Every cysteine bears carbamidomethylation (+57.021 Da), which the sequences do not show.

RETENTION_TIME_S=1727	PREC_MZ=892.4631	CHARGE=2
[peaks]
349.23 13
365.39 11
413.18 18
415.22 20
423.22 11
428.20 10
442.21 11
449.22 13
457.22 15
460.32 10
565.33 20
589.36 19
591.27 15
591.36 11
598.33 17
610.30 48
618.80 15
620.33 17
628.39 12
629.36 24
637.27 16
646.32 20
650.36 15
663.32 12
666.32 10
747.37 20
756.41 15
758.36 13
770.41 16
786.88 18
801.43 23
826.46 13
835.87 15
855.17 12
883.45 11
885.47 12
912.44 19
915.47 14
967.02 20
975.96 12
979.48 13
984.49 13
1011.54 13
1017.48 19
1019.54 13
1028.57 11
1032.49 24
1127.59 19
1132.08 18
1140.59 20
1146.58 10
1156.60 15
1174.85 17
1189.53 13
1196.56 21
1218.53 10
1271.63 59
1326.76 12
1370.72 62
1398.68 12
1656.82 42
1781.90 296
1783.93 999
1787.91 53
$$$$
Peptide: VSLDVNHFAPDELTVK (0.90)
Modifications: none
Mass error: -2.0 ppm
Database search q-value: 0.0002
Source protein: Heat shock protein beta-1 (HSPB1, P04792)
Location: 97-112
Protein's organism: Homo sapiens
Assignments: p = 1783.93 | y7 = 801.43 | b7-18 = 747.37 | b4 = 415.22 | b8 = 912.44 | y5 = 589.36 | y10 = 1156.60 | y9 = 1019.54 | p-18^2+ = 883.45 | y4 = 460.32

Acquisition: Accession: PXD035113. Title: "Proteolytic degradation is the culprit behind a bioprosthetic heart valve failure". Species of origin: Homo sapiens. The proteins were cleaved with trypsin. Data were collected on maXis.